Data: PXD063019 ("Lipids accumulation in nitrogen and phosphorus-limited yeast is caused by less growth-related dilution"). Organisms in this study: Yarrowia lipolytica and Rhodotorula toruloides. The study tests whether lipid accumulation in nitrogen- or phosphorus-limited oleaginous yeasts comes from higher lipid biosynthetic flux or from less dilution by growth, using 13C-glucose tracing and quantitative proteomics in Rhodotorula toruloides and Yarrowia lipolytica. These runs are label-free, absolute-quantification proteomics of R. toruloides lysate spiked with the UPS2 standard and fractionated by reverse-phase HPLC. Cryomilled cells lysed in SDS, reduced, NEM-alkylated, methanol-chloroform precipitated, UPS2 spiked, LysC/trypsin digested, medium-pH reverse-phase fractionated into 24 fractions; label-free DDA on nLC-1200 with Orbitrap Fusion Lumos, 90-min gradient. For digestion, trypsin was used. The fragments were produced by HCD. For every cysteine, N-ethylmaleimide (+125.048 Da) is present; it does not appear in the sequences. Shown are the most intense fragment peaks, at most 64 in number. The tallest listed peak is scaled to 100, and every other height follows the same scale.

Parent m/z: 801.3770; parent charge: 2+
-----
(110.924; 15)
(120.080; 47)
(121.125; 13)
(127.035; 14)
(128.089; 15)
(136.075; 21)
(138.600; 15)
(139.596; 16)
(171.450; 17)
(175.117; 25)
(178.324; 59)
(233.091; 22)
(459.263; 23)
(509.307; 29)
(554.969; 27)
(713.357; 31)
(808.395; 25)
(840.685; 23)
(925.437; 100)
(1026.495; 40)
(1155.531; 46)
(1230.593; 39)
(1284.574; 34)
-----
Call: LGFEETPDYDFLR (prob. 0.99)
Mods: none
Theoretical neutral mass: 1600.7409 Da
Precursor error: -0.9 ppm
Intensity explained: 49%
Cleavages seen: 6 of 12
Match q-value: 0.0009
Measured neutral mass: 1600.739 Da
Order taken from the database: L1-F3, P7-D8, Y9-L12
Peak annotations:
y7+ 925.437
immonium F 120.080
y9+ 1155.531
y8+ 1026.495
y10+ 1284.574
y5+ 713.357
y1+ 175.117
immonium Y 136.075